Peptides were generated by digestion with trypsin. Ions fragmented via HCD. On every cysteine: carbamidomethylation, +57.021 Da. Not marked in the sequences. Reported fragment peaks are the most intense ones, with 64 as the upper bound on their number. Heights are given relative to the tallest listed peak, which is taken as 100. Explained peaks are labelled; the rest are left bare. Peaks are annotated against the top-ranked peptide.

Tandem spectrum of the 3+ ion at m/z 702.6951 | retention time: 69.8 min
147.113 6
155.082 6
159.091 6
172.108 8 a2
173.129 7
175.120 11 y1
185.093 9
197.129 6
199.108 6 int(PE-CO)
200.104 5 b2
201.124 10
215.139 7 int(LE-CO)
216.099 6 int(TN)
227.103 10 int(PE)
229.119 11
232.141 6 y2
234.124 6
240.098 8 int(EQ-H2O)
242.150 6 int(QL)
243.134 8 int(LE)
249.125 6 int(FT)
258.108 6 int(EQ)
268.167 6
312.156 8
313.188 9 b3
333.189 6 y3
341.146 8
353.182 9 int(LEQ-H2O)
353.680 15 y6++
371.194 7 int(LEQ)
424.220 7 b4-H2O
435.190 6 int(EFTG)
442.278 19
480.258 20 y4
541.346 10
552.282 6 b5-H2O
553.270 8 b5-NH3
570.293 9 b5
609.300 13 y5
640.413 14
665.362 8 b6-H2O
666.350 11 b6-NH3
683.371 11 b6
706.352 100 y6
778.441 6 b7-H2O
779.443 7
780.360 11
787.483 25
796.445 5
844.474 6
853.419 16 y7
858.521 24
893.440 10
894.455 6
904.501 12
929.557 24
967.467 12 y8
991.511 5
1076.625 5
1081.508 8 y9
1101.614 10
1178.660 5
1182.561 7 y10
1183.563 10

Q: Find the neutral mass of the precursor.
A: With 1.00728 as the proton mass, (m/z − 1.00728) × 3 = 2105.063 Da.

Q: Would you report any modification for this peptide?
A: Modifications to report: none.

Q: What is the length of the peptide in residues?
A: Peptide length = 18 residues.

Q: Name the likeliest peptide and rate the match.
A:
  QALEQLLQTNNFPEFTGR	very strong

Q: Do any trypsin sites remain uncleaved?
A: The peptide contains none.

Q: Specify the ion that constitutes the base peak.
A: Peak m/z 706.352 -> y6: the last 6 residues (PEFTGR), charge 1+.